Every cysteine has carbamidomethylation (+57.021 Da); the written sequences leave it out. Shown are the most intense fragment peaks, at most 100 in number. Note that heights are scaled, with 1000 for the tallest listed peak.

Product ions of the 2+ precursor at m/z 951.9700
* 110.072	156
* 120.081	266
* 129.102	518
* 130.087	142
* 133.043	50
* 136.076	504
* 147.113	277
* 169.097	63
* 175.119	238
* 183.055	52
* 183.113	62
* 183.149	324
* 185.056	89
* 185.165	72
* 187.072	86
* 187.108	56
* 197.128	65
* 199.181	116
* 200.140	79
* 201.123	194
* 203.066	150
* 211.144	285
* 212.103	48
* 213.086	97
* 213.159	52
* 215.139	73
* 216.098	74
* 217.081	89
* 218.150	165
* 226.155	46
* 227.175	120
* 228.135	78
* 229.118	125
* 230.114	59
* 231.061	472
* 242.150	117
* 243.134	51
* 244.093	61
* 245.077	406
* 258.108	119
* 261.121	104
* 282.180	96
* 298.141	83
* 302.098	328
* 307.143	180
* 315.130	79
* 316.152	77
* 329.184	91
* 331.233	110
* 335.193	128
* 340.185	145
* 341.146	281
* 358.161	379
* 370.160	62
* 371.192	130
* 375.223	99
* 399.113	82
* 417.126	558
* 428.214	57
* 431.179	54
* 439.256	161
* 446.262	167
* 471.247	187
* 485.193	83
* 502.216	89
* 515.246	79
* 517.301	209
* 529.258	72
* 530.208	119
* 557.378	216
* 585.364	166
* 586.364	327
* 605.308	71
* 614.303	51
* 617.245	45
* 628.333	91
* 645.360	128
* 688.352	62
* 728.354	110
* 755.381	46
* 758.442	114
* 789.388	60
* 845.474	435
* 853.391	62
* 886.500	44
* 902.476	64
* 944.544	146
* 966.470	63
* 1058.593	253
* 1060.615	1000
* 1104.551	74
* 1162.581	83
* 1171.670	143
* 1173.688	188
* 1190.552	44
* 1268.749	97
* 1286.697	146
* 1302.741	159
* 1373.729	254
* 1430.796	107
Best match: DDADLSDLNVSLQADIAK
Probability correct: 0.99
Chemical formula: C79H131N21O33
Calculated monoisotopic mass: 1901.9218 Da
Mass error: +1.9 ppm
Explained intensity: 39%
Bonds covered: 16 of 17
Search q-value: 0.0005
Neutral mass: 1901.925 Da
Residues whose order the peaks leave open: none
Matched peaks: y1 at 147.113; y2 at 218.150; y3 at 331.233; y4 at 446.262; y5 at 517.301; y6 at 645.360; y7 at 758.442; y8 at 845.474; y9 at 944.544; y10 at 1058.593; y11 at 1171.670; y12 at 1286.697; y13 at 1373.729; b2 at 231.061; b3 at 302.098; b4 at 417.126; b5 at 530.208; b6 at 617.245; y1-H2O at 129.102; y1-NH3 at 130.087; y2-H2O at 200.140; y2-NH3 at 201.123; y6-NH3 at 628.333; b4-H2O at 399.113; a2 at 203.066; a5 at 502.216; int DLS-H2O at 298.141; int QAD at 315.130; int DLS at 316.152; int SLQ at 329.184; int ADIA at 371.192; int LQAD at 428.214; int DLSD at 431.179

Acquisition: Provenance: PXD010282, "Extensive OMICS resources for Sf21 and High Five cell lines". Species in the dataset: Spodoptera frugiperda and Trichoplusia ni. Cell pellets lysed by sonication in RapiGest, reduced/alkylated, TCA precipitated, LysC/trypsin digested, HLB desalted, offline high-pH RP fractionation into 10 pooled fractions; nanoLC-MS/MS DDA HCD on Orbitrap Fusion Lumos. Protease: trypsin. Fragment m/z values are singly charged equivalents where a charge could be assigned, and as recorded otherwise.